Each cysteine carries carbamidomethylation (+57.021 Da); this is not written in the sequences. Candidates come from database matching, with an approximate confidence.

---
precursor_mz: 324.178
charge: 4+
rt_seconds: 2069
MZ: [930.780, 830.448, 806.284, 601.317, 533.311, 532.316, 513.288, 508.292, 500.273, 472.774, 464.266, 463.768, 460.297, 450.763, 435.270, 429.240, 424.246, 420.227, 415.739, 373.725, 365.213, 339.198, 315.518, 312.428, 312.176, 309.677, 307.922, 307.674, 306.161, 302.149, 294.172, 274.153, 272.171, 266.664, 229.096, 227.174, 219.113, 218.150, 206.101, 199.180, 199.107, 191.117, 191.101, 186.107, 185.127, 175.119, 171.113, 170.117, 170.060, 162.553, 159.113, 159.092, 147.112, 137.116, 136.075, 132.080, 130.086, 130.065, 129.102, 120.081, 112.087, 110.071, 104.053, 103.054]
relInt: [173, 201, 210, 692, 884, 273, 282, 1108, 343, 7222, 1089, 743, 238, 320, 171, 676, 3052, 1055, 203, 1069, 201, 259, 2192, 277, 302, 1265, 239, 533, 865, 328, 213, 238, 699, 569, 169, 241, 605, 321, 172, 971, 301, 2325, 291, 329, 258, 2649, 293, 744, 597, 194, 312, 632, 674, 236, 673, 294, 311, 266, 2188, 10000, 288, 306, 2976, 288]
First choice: MFAPTKTWRR
Confidence in the match: 99%
PTMs: none
Formula: C59H92N18O13S
Monoisotopic mass: 1292.6812 Da
Explained intensity: 68%
Protein: Large ribosomal subunit protein uL4 (RPL4, P36578)
Position in protein: 101-110
Protein's organism: Homo sapiens
Neutral mass: 1292.683 Da
Identified fragments: 175.119 y1, 309.677 y4^2+, 373.725 y5^2+, 424.246 y6^2+, 472.774 y7^2+, 315.518 y7^3+, 508.292 y8^2+, 339.198 y8^3+, 500.273 y3-17, 601.317 y4-17, 365.213 y5-17^2+, 415.739 y6-17^2+, 463.768 y7-18^2+, 464.266 y7-17^2+, 171.113 int. PT-28, 191.117 int. FA-28, 199.107 int. PT, 219.113 int. FA, 104.053 Imm-M, 112.087 Imm-R-17, 120.081 Imm-F, 159.092 Imm-W

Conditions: The sample comes from Homo sapiens. Sample details: material: UPS1 protein standard spike-in; dose: 100 fmol UPS1; method: Q Exactive shotgun LC-MS/MS. The protease used was trypsin. Fragmentation was carried out by HCD.